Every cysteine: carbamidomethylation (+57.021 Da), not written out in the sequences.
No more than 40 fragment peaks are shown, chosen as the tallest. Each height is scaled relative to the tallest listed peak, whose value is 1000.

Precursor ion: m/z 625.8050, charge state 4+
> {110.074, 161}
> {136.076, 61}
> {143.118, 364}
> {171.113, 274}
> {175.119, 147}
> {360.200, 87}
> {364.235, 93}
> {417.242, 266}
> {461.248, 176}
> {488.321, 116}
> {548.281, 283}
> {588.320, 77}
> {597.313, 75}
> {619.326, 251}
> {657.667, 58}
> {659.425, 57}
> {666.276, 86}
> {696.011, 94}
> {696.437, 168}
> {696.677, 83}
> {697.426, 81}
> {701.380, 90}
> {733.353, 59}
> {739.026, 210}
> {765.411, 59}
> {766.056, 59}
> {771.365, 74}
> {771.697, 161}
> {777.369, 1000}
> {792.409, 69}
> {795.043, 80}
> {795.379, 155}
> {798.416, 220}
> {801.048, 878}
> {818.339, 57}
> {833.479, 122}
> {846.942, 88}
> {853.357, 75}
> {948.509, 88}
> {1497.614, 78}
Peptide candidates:
- VADEDDYRDFVNLDHAHSLLR - very strong, 99%
Monoisotopic mass: 2499.1779 Da; Explained intensity: 62%; Bonds covered: 11 of 20; Protein: Programmed cell death protein 2-like (PDCD2L, Q9BRP1); Location: 192-212
Peak identities: 110.074: imm H; 136.076: imm Y; 143.118: a_2; 171.113: b_2; 175.119: y_1; 417.242: y_7++; 488.321: y_4; 588.320: y_10++; 619.326: y_15+++; 657.667: y_16+++; 696.011: y_17+++; 739.026: y_18+++; 777.369: y_19+++; 801.048: y_20+++; 833.479: y_7; 948.509: y_8

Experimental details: The material is from Homo sapiens. Fragmentation by HCD.